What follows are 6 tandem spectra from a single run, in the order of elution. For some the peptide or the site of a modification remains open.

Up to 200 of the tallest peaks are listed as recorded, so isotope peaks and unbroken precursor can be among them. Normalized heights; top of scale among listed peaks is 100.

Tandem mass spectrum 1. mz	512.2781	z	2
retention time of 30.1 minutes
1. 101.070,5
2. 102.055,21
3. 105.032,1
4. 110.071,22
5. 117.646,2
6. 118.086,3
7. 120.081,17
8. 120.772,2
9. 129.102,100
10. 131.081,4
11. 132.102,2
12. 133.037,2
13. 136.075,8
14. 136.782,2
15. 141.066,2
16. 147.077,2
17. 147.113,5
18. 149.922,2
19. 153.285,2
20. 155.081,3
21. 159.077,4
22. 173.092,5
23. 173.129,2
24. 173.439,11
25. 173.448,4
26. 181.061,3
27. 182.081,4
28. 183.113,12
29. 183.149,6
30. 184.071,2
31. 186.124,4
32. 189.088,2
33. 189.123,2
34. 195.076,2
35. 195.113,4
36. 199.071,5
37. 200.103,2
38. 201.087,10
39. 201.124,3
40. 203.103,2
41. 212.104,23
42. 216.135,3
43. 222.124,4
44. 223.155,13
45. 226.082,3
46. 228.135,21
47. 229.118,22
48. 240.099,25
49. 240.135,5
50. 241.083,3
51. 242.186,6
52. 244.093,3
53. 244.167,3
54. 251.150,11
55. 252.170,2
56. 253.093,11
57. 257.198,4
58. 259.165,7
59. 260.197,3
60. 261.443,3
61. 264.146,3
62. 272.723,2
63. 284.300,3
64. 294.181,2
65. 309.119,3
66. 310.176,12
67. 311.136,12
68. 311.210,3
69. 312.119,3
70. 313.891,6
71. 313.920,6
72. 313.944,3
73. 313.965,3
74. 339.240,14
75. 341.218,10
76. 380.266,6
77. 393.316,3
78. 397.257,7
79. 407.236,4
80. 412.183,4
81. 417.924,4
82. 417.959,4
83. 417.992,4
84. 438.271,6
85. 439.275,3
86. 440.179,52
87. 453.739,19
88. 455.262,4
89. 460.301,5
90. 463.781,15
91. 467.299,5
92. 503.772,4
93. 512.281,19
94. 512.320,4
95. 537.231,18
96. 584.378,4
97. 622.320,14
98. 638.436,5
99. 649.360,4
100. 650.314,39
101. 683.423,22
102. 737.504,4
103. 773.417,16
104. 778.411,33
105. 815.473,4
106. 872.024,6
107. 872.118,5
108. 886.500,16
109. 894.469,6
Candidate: not identified
Neutral mass: 1022.542 Da

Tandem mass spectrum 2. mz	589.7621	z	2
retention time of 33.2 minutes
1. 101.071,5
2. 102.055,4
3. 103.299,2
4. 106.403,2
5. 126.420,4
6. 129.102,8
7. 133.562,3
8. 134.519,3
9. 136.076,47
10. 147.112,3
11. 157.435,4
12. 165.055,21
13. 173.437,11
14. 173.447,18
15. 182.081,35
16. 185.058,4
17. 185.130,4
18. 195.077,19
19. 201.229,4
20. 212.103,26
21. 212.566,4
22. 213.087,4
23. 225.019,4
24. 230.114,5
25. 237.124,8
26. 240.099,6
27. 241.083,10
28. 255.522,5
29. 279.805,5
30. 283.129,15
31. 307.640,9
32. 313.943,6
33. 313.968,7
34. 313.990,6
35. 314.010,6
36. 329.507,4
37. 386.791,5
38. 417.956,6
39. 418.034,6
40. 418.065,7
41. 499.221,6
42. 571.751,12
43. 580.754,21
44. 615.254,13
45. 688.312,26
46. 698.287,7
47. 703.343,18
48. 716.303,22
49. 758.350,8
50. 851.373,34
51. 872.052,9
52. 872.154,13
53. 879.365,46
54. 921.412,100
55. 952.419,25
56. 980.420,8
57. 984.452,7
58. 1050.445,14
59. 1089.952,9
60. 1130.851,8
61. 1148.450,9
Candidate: no confident match
Neutral mass: 1177.510 Da

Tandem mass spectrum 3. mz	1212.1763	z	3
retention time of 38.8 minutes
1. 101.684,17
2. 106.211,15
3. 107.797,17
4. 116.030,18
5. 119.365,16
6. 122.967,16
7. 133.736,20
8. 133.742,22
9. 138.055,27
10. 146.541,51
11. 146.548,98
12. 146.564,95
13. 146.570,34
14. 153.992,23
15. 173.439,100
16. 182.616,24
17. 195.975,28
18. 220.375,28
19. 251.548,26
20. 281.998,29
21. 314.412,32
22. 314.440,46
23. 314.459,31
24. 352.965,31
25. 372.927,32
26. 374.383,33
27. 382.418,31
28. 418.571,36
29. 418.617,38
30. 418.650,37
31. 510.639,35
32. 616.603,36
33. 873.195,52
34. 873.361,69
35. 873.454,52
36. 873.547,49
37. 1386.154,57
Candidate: not identified
Neutral mass: 3633.507 Da

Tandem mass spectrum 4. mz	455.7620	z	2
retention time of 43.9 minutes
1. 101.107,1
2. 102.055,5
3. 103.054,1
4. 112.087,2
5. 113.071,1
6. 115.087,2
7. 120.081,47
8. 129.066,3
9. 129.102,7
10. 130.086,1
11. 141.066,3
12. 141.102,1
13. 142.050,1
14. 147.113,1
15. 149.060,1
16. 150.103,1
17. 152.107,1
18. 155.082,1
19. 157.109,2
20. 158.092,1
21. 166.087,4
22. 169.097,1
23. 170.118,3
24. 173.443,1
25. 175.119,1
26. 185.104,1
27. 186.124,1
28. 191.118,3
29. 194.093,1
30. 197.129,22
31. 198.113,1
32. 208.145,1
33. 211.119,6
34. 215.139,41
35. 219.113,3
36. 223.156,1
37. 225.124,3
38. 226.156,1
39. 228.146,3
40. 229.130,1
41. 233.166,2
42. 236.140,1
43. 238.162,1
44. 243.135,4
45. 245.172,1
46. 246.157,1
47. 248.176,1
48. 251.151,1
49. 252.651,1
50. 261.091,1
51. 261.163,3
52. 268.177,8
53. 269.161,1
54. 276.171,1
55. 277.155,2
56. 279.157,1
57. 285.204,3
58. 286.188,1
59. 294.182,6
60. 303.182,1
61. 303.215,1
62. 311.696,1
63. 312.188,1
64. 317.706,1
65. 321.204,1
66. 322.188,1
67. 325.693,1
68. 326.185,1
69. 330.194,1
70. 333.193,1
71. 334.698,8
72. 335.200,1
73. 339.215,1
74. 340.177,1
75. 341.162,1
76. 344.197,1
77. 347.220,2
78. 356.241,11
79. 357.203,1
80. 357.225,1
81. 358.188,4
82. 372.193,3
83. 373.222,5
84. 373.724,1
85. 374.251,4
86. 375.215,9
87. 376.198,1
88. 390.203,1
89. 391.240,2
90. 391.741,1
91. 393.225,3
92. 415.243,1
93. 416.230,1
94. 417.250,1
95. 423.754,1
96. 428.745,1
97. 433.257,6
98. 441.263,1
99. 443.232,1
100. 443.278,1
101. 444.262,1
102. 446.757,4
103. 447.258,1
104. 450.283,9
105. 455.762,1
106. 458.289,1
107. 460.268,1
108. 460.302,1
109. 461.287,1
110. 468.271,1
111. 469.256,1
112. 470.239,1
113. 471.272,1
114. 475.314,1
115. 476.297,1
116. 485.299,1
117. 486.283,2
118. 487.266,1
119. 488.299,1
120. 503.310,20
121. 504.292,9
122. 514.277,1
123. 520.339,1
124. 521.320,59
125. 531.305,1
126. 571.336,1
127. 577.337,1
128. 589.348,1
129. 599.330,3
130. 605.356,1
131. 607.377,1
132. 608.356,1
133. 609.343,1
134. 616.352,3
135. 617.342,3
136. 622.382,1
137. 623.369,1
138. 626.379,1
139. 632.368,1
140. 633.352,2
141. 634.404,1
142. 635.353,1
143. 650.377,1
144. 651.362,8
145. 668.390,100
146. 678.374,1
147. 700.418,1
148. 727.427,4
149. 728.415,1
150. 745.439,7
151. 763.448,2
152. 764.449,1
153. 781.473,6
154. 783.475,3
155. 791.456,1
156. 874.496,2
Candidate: no reliable match
Neutral mass: 909.509 Da

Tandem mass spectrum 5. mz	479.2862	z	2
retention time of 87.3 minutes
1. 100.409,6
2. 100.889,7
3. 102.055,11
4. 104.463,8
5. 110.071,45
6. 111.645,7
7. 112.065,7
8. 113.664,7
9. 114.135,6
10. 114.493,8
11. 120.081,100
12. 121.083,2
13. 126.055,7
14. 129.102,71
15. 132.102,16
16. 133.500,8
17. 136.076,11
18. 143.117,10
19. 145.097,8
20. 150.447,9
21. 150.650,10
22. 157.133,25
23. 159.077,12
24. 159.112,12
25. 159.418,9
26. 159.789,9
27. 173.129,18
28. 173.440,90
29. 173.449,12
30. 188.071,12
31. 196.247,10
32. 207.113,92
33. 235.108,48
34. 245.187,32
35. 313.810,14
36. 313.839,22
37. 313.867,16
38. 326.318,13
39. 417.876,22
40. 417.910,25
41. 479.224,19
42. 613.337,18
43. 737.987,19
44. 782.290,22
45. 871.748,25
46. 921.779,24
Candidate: not identified
Neutral mass: 956.558 Da

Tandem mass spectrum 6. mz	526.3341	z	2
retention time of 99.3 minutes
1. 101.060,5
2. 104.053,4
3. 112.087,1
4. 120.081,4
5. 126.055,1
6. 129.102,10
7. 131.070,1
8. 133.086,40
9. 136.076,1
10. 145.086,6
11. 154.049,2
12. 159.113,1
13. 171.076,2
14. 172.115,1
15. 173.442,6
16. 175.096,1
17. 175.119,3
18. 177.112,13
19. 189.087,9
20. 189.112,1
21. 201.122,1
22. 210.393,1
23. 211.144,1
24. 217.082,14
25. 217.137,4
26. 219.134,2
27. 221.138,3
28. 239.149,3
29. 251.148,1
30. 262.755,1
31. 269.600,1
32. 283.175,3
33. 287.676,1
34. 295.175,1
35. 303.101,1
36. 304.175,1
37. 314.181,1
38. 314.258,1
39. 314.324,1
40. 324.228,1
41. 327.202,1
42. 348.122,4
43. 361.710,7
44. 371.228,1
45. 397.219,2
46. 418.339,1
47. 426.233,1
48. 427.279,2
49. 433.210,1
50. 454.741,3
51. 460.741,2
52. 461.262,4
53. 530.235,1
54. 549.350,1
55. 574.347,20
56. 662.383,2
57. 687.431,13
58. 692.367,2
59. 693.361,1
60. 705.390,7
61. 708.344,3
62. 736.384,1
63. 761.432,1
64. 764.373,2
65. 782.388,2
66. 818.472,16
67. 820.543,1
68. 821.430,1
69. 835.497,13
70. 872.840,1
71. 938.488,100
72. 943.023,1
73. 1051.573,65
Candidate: unknown
Neutral mass: 1050.654 Da

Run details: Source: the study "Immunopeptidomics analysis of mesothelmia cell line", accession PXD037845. Source organism: Homo sapiens. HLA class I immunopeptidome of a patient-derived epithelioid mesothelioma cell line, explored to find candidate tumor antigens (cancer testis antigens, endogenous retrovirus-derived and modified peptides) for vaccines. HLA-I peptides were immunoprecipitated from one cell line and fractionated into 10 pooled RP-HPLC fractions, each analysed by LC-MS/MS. Was there a digestion step? No, the peptides were measured without protease treatment. Instrument: Orbitrap Fusion.